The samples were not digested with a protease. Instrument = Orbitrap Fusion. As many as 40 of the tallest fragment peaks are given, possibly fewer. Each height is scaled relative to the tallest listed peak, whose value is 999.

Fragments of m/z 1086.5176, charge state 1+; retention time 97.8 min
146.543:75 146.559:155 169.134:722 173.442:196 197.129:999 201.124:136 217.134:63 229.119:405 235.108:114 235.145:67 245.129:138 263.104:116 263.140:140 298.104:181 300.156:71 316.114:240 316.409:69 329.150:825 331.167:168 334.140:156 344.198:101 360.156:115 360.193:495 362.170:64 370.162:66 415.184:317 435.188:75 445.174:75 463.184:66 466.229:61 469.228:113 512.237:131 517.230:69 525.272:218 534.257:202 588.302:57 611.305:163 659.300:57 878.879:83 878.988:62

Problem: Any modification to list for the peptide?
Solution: Nope.

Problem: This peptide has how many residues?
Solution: 9 residues.

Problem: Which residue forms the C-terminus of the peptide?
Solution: F = phenylalanine.

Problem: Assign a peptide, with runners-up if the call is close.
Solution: VEADFPVYF, probability 99%

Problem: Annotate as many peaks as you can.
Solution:
y(2): 329.150
y(4): 525.272
b(2): 229.119
b(3): 300.156
b(4): 415.184
b(6): 659.300
a(2): 201.124
int. EAD-H2O: 298.104
int. EAD: 316.114
int. ADF: 334.140
int. FPV: 344.198
int. DFP: 360.156
int. PVY: 360.193
int. EADF: 463.184

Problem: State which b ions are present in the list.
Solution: b2, b3, b4 and b6.

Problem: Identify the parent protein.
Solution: BBSome complex member BBS2 (BBS2, Q9BXC9), residues 582 to 590.

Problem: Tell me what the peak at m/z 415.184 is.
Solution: That's b(4) at m/z 415.184, in other words the first 4 residues (VEAD), charge 1+.